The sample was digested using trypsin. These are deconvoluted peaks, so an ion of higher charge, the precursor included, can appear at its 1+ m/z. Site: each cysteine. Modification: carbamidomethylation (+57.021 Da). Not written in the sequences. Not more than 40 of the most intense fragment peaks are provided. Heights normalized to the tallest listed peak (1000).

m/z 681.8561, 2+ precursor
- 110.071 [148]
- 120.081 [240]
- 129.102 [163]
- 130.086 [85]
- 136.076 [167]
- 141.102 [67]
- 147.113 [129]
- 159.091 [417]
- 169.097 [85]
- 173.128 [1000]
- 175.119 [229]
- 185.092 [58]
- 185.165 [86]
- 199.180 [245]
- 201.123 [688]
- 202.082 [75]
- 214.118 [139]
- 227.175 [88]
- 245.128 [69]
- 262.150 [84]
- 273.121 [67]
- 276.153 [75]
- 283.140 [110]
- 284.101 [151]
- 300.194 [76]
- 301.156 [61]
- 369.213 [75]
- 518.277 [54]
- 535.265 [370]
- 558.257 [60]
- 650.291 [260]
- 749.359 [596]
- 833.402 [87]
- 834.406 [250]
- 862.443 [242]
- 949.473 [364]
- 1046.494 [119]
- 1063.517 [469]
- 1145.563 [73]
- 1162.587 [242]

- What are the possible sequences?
  1. SIVNSIVDCISR (confidence 99%)

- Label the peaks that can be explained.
  173.128: a2
175.119: y1
201.123: b2
202.082: int(NS)
214.118: int(VN)
262.150: y2
300.194: b3
535.265: y4
650.291: y5
749.359: y6
862.443: y7
949.473: y8
1046.494: y9-NH3
1063.517: y9
1145.563: y10-NH3
1162.587: y10

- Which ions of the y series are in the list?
  y1, y2, y4, y5, y6, y7, y8, y9 and y10.